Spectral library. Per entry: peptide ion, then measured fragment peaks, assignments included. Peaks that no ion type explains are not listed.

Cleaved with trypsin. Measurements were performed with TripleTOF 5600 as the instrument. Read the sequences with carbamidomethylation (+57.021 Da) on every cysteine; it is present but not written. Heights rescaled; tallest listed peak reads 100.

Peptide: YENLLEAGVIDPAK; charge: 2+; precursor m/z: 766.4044
- 169.096, 7 = int PA
- 265.120, 29 = a2
- 293.112, 25 = b2
- 315.202, 76 = y3
- 339.166, 9 = int ENL-H2O
- 357.178, 14 = int ENL
- 407.155, 71 = b3
- 430.227, 46 = y4
- 543.309, 25 = y5
- 633.320, 45 = b5
- 699.405, 33 = y7
- 762.372, 16 = b6
- 770.450, 45 = y8
- 816.381, 11 = b7-NH3
- 833.401, 15 = b7
- 881.480, 15 = y9-H2O
- 890.434, 7 = b8
- 899.481, 100 = y9
- 989.502, 9 = b9
- 1012.567, 93 = y10
- 1102.570, 9 = b10
- 1125.641, 11 = y11
- 1217.616, 4 = b11
- 1239.700, 25 = y12
Conf.: 99%

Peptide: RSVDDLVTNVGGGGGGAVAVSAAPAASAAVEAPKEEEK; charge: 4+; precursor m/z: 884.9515
- 226.153, 6 = int PK
- 240.134, 18 = int AAP
- 327.164, 7 = int SAAP
- 328.190, 7 = int DLV
- 380.204, 8 = y6++
- 458.234, 14 = b4
- 469.241, 14 = int PAASAA
- 516.237, 6 = y4-H2O
- 541.277, 6 = b10-H2O++
- 550.293, 17 = b10++
- 573.259, 26 = b5
- 627.310, 8 = b13-NH3++
- 686.349, 52 = b6
- 721.364, 16 = b16++
- 759.384, 37 = y6
- 768.379, 9 = b7-NH3
- 785.416, 81 = b7
- 806.413, 48 = b18++
- 830.433, 29 = y7
- 834.927, 39 = y17++
- 868.460, 16 = b8-H2O
- 927.979, 45 = y19++
- 959.453, 28 = y8
- 1000.507, 54 = b9
- 1013.038, 28 = y21++
- 1058.545, 26 = y9
- 1071.581, 21 = a10
- 1077.057, 17 = y23++
- 1099.571, 26 = b10
- 1129.555, 21 = y10
- 1156.598, 23 = b11
- 1200.616, 11 = y11
- 1213.627, 11 = b12
- 1270.591, 9 = y12-NH3
- 1287.641, 21 = y12
- 1358.682, 12 = y13
- 1495.706, 6 = b17-NH3
- 1512.741, 64 = b17
- 1526.782, 42 = y15
- 1597.795, 9 = y35++
- 1597.802, 58 = y16
- 1682.831, 27 = b19
- 1755.881, 60 = y18
- 1781.930, 11 = b20
- 1868.964, 13 = b21
- 1925.991, 100 = y20
- 2438.220, 14 = y28
Conf.: 99%

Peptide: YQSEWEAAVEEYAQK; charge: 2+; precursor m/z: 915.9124
- 136.076, 6 = imm(Y)
- 147.112, 1 = y1
- 159.092, 1 = imm(W)
- 258.144, 1 = y2-NH3
- 275.102, 2 = b2-NH3
- 275.172, 2 = y2
- 292.129, 12 = b2
- 316.128, 1 = int EW
- 346.208, 5 = y3
- 363.166, 1 = int YAQ
- 379.164, 3 = b3
- 490.194, 3 = b4-H2O
- 491.186, 1 = b4-NH3
- 508.202, 3 = b4
- 509.273, 6 = y4
- 532.202, 2 = int SEWE
- 638.315, 5 = y5
- 666.291, 2 = a5
- 676.278, 2 = b5-H2O
- 694.282, 3 = b5
- 749.344, 2 = y6-H2O
- 767.357, 12 = y6
- 805.318, 3 = b6-H2O
- 823.335, 5 = b6
- 866.425, 12 = y7
- 894.369, 4 = b7
- 906.919, 4 = precursor-H2O++
- 937.467, 9 = y8
- 947.393, 1 = b8-H2O
- 965.396, 5 = b8
- 1008.504, 17 = y9
- 1064.473, 3 = b9
- 1137.545, 16 = y10
- 1322.573, 1 = b11
- 1323.621, 15 = y11
- 1452.652, 3 = y12
- 1521.678, 2 = y13-H2O
- 1539.697, 24 = y13
- 1830.821, 100 = precursor
Conf.: 99%